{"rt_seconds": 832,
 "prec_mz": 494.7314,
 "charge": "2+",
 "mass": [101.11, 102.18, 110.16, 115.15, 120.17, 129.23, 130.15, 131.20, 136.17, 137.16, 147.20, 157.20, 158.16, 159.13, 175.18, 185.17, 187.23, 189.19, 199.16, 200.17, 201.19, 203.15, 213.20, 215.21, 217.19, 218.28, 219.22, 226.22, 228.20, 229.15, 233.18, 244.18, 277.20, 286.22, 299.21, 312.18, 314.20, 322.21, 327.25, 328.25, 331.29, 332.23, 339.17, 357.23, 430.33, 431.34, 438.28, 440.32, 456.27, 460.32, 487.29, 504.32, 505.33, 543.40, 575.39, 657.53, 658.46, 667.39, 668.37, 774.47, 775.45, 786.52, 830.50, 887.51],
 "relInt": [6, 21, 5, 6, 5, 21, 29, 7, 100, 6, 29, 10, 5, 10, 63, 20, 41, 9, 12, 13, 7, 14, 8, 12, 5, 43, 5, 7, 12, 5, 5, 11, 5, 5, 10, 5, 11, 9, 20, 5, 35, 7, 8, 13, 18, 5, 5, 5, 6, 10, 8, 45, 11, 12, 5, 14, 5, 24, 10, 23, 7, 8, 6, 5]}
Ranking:
  TGYYPTMR	very strong, 99%
Molecular formula: C44H65N11O13S | Monoisotopic mass: 987.4484 Da | Error: -0.2 ppm | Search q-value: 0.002 | Protein's organism: Apis mellifera | Precursor neutral mass: 987.448 Da | Order not shown by the fragments: P5-M7
Ions assigned: Imm-Y = 136.17 | y1 = 175.18 | y4 = 504.32 | y5 = 667.39 | y4 isotope = 505.33 | b2 = 159.13 | y5 isotope = 668.37 | y1-18 = 157.20 | b3 = 322.21 | y4-17 = 487.29 | y6 = 830.50 | y7 = 887.51

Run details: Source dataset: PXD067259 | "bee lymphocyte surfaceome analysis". This sample is of Apis mellifera origin. Recorded for this sample: material: hemocytes; extract: cell-surface tryptic shaving peptides. Protein digestion was performed with trypsin. Fragmentation: HCD; instrument: Orbitrap Exploris 240. Low-resolution MS/MS; allow 0.5 m/z on fragment masses.